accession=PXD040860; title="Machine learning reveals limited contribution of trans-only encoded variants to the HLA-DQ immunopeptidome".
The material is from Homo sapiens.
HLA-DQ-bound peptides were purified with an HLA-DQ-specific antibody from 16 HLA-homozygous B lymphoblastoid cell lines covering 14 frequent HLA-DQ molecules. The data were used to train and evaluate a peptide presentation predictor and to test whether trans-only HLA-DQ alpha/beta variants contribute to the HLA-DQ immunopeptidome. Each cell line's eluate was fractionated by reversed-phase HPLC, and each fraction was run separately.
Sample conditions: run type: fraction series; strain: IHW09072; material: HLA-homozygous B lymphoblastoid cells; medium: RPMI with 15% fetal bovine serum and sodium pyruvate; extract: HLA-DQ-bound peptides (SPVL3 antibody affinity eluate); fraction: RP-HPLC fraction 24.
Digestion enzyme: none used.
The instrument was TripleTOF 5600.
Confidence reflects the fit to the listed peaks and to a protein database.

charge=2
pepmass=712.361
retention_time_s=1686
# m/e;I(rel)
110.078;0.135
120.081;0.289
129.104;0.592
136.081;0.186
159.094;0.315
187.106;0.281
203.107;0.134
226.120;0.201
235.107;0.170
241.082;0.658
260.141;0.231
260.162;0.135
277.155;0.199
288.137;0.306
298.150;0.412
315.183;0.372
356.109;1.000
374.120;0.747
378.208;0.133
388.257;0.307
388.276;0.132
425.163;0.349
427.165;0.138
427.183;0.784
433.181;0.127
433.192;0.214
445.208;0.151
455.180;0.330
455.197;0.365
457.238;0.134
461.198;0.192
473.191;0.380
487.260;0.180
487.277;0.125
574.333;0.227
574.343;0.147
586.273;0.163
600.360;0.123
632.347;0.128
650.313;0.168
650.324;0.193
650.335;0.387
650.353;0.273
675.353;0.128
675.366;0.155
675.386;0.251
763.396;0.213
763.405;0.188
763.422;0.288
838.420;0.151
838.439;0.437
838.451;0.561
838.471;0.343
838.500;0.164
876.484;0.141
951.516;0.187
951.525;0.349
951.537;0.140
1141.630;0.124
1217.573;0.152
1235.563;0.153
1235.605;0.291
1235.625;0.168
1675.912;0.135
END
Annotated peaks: 260.162 (y(3)+ +ALG) | 388.257 (y(4)+ +K) | 574.333 (y(5)+ +W) | 675.386 (y(6)+ +T) | 838.451 (y(7)+ +Y) | 951.525 (y(8)+ +I) | 374.120 (b(3)+ +EED) | 473.191 (b(4)+ +V) | 586.273 (b(5)+ +I) | 1235.605 (b(10)+) | 241.082 (b(2)-H2O+) | 356.109 (b(3)-H2O+) | 455.180 (b(4)-H2O+) | 1217.573 (b(10)-H2O+) | 378.208 (internal IYT) | 457.238 (internal EDVI) | 159.094 (imm. W)
Rank 1: EEDVIYTWKALG
Confidence in the match: 99%
Theoretical neutral mass: 1422.7031 Da
Intensity explained: 36%
Bonds covered: 8 of 11
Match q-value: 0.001
Protein: SLAM family member 7 (SLAMF7, Q9NQ25)
Position in protein: 157-168
Organism: Homo sapiens
Neutral mass: 1422.707 Da